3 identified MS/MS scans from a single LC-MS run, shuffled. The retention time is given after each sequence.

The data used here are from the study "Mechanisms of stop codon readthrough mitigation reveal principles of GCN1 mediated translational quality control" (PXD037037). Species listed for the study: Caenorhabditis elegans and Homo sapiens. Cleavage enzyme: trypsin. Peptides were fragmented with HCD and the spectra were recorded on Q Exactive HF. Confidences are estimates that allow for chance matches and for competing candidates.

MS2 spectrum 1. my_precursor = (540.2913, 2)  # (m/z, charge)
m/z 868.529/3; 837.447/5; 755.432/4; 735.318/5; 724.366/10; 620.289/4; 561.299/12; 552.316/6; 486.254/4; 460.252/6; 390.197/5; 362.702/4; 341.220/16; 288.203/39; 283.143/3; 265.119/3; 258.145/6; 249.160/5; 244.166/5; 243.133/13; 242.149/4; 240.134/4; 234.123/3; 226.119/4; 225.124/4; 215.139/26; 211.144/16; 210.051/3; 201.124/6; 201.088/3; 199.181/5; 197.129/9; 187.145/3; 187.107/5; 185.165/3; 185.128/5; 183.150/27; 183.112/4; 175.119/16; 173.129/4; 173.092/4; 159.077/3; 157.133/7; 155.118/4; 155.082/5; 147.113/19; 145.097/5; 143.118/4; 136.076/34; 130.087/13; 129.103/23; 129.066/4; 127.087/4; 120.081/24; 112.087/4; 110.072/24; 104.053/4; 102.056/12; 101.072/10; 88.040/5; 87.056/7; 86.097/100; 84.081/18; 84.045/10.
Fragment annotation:
175.119: y_1 +R
288.203: y_2 +L
460.252: y_4 +GN(+0.98)
561.299: y_5 +T
724.366: y_6 +Y
837.447: y_7 +L
243.133: b_2 +EL
225.124: b_2-18
102.056: a_1
215.139: a_2
159.077: internal TG
265.119: internal YT
84.045: E-18 immonium
86.097: L/I immonium
112.087: R-17 immonium
136.076: Y immonium
Match: ELLYTGN(+0.98)LR
ID confidence: 99%
RT (min): 96.0

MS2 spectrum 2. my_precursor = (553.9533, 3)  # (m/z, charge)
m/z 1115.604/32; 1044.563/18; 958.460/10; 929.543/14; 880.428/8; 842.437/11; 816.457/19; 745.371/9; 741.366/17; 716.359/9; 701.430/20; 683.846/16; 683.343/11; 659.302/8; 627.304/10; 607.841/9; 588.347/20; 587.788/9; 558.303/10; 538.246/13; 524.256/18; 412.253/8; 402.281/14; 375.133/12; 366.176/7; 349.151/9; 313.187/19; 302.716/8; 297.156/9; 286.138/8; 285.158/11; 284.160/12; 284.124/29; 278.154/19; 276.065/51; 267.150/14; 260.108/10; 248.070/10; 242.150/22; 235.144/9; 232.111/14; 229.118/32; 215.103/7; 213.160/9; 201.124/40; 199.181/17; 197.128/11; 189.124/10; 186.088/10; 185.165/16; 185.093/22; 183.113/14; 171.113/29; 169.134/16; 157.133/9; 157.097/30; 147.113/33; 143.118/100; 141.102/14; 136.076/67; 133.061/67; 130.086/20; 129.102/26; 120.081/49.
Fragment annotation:
147.113: y_1 +K
402.281: y_3 +RV
588.347: y_5 +AD
701.430: y_6 +L
816.457: y_7 +D
929.543: y_8 +L
1044.563: y_9 +D
1115.604: y_10 +A
558.303: y_10(2+)
607.841: y_11(2+) +V
745.371: y_13(2+) +DC(+57.02)
171.113: b_2 +AV
286.138: b_3 +D
129.102: y_1-18
130.086: y_1-17
143.118: a_2
375.133: internal VDC(+57.02)
Match: AVDC(+57.02)VADLDLADRVK
ID confidence: 99%
RT (min): 103.5

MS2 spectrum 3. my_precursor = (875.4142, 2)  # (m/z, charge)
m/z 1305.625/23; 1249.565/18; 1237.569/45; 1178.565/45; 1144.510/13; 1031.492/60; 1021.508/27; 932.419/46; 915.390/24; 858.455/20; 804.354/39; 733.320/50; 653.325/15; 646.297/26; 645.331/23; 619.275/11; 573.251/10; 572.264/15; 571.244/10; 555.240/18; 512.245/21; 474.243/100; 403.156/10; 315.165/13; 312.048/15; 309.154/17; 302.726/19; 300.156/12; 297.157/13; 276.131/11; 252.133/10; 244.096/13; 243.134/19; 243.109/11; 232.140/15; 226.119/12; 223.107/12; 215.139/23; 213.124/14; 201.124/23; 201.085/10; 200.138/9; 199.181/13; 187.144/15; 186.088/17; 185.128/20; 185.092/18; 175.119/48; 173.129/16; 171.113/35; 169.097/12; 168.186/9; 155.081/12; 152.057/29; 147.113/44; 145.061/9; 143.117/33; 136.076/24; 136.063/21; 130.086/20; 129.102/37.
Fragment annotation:
175.119: y_1 +R
232.140: y_2 +G
474.243: y_5 +GAN
646.297: y_7 +GN(+0.98)
733.320: y_8 +S
804.354: y_9 +A
932.419: y_10 +Q
1031.492: y_11 +V
1178.565: y_12 +F
171.113: b_2 +GL
300.156: b_3 +E
572.264: b_6 +SNA
915.390: y_10-17
555.240: b_6-17
1144.510: b_12-17
143.117: a_2
145.061: internal SG
186.088: internal NA
215.139: internal LE-28
243.109: internal GAN
243.134: internal LE
Match: GLESNAFVQASGN(+0.98)GANGR
ID confidence: 95%
RT (min): 76.3